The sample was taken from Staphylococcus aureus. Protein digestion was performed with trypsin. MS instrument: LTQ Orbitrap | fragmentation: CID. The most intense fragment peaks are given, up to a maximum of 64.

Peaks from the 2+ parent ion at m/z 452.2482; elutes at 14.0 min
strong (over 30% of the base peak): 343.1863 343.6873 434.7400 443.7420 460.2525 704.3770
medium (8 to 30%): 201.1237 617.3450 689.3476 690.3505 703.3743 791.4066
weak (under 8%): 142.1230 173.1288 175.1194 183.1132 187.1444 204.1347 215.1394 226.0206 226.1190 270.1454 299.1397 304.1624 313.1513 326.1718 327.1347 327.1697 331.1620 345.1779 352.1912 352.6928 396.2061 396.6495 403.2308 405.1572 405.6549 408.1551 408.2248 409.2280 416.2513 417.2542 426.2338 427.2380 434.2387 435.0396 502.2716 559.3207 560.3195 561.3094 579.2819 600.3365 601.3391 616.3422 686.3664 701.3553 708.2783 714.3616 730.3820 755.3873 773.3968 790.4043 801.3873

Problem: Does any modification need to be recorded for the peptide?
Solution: No, nothing to report.

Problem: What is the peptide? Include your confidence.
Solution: ISSGVGVER
P(correct): 99%
Close rivals: n/a

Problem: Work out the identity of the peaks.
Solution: 173.1288 (a2); 175.1194 (y1); 183.1132 (b2-H2O); 201.1237 (b2); 270.1454 (b3-H2O); 304.1624 (y2); 327.1697 (b4-H2O); 331.1620 (int SSGV); 343.1863 (y7-H2O 2+); 345.1779 (b4); 352.1912 (y7 2+); 403.2308 (y3); 426.2338 (b5-H2O); 460.2525 (y4); 559.3207 (y5); 600.3365 (b7); 616.3422 (y6); 703.3743 (y7); 790.4043 (y8)

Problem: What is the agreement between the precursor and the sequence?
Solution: The mass error is -0.3 ppm, as the calculated m/z is 452.2483.